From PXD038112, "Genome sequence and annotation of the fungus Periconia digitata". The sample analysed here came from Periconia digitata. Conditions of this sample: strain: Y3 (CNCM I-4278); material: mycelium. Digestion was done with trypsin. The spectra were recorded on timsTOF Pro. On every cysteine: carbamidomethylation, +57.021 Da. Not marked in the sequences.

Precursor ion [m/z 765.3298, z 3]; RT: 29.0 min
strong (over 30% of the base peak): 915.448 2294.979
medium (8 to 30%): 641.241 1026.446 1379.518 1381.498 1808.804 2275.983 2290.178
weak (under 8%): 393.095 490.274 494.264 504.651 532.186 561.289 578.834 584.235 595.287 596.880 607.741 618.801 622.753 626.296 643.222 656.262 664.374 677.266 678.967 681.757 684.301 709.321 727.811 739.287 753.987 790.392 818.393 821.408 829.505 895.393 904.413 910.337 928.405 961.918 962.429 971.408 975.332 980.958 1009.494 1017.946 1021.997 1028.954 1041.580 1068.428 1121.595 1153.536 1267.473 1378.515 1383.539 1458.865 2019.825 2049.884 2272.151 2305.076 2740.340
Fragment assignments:
561.289 y5
584.235 b5
684.301 y19(3+)
818.393 y7
895.393 y17-18(2+)
904.413 y17(2+)
915.448 y8
928.405 b9
961.918 y18(2+)
1379.518 b13
Possible identities: {"DQQDPSAVSVEAVPEQAVDTR plus an iron(III) ion in place of three protons (+52.911 Da), site not determined": "40%", "none of these": "60%"}
Precursor neutral mass: 2292.968 Da